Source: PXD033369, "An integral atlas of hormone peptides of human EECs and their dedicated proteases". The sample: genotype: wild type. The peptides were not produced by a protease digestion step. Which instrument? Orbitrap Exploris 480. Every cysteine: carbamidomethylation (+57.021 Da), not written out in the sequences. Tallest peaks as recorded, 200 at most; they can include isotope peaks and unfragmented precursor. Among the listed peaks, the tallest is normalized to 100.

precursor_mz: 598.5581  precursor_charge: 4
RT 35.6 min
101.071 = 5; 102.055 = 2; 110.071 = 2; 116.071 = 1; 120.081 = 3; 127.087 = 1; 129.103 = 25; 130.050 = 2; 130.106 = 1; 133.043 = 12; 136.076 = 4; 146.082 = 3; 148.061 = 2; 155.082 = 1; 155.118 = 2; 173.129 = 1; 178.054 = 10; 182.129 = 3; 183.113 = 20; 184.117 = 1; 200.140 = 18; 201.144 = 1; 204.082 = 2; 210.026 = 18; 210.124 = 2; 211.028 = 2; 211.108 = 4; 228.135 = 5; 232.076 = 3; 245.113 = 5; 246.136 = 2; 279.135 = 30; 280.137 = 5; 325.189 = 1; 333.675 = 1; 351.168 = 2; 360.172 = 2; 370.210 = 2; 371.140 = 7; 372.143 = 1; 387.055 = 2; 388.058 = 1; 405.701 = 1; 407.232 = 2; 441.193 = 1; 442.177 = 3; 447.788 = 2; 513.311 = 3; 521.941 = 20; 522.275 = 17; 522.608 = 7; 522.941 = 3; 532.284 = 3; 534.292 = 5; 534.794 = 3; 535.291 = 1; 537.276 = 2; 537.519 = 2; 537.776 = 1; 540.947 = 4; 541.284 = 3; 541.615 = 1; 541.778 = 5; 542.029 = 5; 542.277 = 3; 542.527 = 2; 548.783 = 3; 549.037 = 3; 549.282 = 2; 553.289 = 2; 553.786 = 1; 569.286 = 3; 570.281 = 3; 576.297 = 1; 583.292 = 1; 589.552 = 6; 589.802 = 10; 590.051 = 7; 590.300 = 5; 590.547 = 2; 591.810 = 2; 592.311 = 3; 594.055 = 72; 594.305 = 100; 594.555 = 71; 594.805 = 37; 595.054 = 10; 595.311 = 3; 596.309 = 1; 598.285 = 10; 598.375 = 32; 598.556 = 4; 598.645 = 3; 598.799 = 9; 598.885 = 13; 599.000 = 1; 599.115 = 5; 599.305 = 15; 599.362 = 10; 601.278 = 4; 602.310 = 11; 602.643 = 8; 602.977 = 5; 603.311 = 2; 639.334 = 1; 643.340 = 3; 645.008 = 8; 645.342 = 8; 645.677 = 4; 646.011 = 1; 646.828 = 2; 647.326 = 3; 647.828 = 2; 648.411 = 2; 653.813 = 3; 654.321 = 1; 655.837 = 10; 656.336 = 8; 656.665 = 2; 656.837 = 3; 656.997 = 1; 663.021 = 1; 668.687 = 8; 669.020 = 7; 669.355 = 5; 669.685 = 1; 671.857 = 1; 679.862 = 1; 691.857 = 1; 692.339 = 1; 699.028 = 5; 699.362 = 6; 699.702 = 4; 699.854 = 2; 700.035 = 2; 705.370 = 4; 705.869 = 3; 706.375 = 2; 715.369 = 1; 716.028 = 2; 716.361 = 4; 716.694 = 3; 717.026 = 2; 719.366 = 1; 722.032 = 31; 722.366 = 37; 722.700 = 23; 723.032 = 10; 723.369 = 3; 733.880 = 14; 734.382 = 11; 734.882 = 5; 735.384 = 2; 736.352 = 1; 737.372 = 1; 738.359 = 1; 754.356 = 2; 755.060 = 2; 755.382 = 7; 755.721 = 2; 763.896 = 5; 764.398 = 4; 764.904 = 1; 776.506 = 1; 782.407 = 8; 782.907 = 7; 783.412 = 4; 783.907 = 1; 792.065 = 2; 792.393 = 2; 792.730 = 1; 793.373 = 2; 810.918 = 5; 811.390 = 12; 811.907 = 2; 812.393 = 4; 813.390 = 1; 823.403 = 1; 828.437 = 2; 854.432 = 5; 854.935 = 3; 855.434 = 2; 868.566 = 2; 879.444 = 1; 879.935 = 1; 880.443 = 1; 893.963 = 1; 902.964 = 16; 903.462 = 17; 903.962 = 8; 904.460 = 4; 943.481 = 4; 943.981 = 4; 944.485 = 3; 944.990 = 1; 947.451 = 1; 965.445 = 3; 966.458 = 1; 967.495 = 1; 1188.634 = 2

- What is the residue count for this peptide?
  It has 21 residues.

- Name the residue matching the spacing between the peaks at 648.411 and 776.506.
  Observed difference: 128.095. Matching residue: lysine (K). Residue mass: 128.095.

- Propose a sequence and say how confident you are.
  QVCAKPSGPGVQDCMKKLKPY
Conf.: 99%

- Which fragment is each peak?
  279.135 [y2 +PY] | 407.232 [y3 +K] | 648.411 [y5 +KL] | 776.506 [y6 +K] | 534.292 [y8(2+) +CM] | 591.810 [y9(2+) +D] | 655.837 [y10(2+) +Q] | 705.370 [y11(2+) +V] | 733.880 [y12(2+) +G] | 782.407 [y13(2+) +P] | 521.941 [y13(3+)] | 810.918 [y14(2+) +G] | 540.947 [y14(3+)] | 854.432 [y15(2+) +S] | 902.964 [y16(2+) +P] | 602.310 [y16(3+)] | 645.008 [y17(3+) +K] | 668.687 [y18(3+) +A] | 722.032 [y19(3+) +C] | 541.778 [y19(4+)] | 755.060 [y20(3+) +V] | 228.135 [b2 +QV] | 583.292 [y9-NH3(2+)] | 646.828 [y10-H2O(2+)] | 647.326 [y10-NH3(2+)] | 893.963 [y16-H2O(2+)] | 210.124 [b2-H2O] | 211.108 [b2-NH3] | 371.140 [b3-NH3] | 441.193 [b4-H2O] | 442.177 [b4-NH3] | 569.286 [b5-H2O] | 333.675 [b6-H2O(2+)] | 754.356 [b7-NH3] | 405.701 [b8-H2O(2+)] | 653.813 [b13-H2O(2+)] | 101.071 [a1] | 200.140 [a2] | 360.172 [a3] | 594.055 [precursor-H2O(4+)] | 594.305 [precursor-NH3(4+)] | 598.556 [precursor(4+)] | 127.087 [int(GP-CO)] | 155.082 [int(GP)] | 204.082 [int(CA-CO)] | 232.076 [int(CA)] | 370.210 [int(KPSG)] | 133.043 [imm. C(cam)] | 136.076 [imm. Y] | 201.144 [a2+i] | 280.137 [y2+i] | 372.143 [b3-NH3+i] | 522.275 [y13(3+)+i] | 522.608 [y13(3+)+2i] | 522.941 [y13(3+)+3i] | 534.794 [y8(2+)+i] | 535.291 [y8(2+)+2i] | 541.284 [y14(3+)+i] | 541.615 [y14(3+)+2i] | 542.029 [y19(4+)+i] | 542.277 [y19(4+)+2i] | 542.527 [y19(4+)+3i] | 592.311 [y9(2+)+i] | 594.555 [precursor-NH3(4+)+i] | 594.805 [precursor-NH3(4+)+2i] | 595.054 [precursor-NH3(4+)+3i] | 602.643 [y16(3+)+i] | 602.977 [y16(3+)+2i] | 603.311 [y16(3+)+3i] | 645.342 [y17(3+)+i] | 645.677 [y17(3+)+2i] | 646.011 [y17(3+)+3i] | 647.828 [y10-NH3(2+)+i] | 656.336 [y10(2+)+i] | 656.837 [y10(2+)+2i] | 669.020 [y18(3+)+i] | 669.355 [y18(3+)+2i] | 669.685 [y18(3+)+3i] | 705.869 [y11(2+)+i] | 706.375 [y11(2+)+2i] | 722.366 [y19(3+)+i] | 722.700 [y19(3+)+2i] | 723.032 [y19(3+)+3i] | 734.382 [y12(2+)+i] | 734.882 [y12(2+)+2i] | 735.384 [y12(2+)+3i] | 782.907 [y13(2+)+i] | 783.412 [y13(2+)+2i] | 783.907 [y13(2+)+3i] | 854.935 [y15(2+)+i] | 855.434 [y15(2+)+2i] | 903.462 [y16(2+)+i] | 903.962 [y16(2+)+2i] | 904.460 [y16(2+)+3i]